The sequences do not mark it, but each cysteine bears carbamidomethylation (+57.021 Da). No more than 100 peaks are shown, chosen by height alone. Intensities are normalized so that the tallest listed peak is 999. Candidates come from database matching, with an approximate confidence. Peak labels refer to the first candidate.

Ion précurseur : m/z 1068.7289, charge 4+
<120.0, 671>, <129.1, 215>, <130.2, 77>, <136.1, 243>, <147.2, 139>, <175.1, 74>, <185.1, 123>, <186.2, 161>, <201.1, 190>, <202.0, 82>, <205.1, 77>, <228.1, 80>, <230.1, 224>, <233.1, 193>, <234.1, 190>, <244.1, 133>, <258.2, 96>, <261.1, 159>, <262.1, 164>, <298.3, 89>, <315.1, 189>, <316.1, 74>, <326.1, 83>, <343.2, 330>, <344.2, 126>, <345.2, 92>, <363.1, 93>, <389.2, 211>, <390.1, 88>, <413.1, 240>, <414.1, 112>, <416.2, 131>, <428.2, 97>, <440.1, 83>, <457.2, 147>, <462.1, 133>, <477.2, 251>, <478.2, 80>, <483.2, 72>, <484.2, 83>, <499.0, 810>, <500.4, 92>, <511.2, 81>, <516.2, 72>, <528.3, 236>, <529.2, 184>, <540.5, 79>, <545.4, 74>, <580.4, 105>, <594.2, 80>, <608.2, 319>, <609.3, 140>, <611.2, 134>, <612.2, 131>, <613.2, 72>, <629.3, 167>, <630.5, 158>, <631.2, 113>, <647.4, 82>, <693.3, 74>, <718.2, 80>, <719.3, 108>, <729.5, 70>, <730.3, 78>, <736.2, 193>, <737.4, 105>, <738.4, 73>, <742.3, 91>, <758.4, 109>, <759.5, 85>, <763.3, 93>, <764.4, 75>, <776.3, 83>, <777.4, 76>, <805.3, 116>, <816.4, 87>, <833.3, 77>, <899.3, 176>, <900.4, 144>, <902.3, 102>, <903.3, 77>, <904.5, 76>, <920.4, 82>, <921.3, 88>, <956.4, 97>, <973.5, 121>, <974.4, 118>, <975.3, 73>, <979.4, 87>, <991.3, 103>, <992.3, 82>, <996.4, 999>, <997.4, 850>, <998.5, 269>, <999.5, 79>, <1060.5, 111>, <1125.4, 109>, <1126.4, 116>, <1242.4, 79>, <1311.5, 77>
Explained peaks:
- 147.2: y1 +K
- 234.1: y2 +S
- 363.1: y3 +E
- 477.2: y4 +N
- 608.2: y5 +M
- 736.2: y6 +Q
- 899.3: y7 +Y
- 996.4: y8 +P
- 499.0: y8(2+)
- 1125.4: y9 +E
- 729.5: y13(2+)
- 230.1: b2 +ND
- 343.2: b3 +I
- 457.2: b4 +N
- 528.3: b5 +A
- 629.3: b6 +T
- 776.3: b7 +F
- 833.3: b8 +G
- 920.4: b9 +S
- 129.1: y1-H2O
- 719.3: y6-NH3
- 979.4: y8-NH3
- 326.1: b3-NH3
- 440.1: b4-NH3
- 511.2: b5-NH3
- 611.2: b6-H2O
- 758.4: b7-H2O
- 816.4: b8-NH3
- 902.3: b9-H2O
- 315.1: a3
- 805.3: a8
- 120.0: imm F
- 136.1: imm Y
- 478.2: y4 isotope
- 609.3: y5 isotope
- 737.4: y6 isotope
Leading candidate: NDINATFGSAPSIDLYNNYHPEYFAFGGAEPYQMNESK
Posterior probability: 0.99
Other candidates: none found
Theoretical neutral mass: 4270.8855 Da | Precursor mass error: +0.2 ppm | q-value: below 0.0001

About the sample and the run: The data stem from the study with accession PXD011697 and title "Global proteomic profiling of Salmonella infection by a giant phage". Sample from Salmonella phage SPN3US. Conditions of this sample: material: cells; medium: M9CA medium with glucose. Digest: trypsin. Analysis was carried out on Orbitrap Fusion Lumos. Low-resolution MS/MS; allow 0.5 m/z on fragment masses.